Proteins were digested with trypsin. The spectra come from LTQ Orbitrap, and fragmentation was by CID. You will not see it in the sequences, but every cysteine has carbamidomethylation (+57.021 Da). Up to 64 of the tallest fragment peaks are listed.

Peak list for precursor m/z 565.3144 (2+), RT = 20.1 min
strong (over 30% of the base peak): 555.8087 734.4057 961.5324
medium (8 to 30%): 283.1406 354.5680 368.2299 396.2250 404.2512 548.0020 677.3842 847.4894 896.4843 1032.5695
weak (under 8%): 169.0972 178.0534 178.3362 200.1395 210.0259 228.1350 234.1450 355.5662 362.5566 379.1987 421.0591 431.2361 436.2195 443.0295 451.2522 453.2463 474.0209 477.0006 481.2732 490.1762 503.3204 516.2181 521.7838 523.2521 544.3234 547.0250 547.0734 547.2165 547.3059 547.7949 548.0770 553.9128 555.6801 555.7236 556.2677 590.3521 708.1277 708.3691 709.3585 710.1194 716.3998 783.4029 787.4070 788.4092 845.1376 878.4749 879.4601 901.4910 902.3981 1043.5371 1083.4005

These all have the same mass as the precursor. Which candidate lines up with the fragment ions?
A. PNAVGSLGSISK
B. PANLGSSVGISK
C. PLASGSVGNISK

Option B, PANLGSSVGISK.

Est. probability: 99%
Peak annotations: 734.4057 y8 | 961.5324 y10 | 396.2250 b4 | 283.1406 b3 | 847.4894 y9 | 368.2299 a4 | 677.3842 y7 | 896.4843 b10 | 404.2512 y4 | 1032.5695 y11 | 590.3521 y6 | 379.1987 b4-17 | 436.2195 b5-17 | 234.1450 y2 | 503.3204 y5 | 879.4601 b10-17 | 453.2463 b5 | 523.2521 b6-17 | 228.1350 internal NL | 878.4749 b10-18 | 708.3691 b8-18 | 169.0972 b2 | 709.3585 b8-17 | 200.1395 internal NL-28 | 783.4029 b9 | 481.2732 y10(2+) | 716.3998 y8-18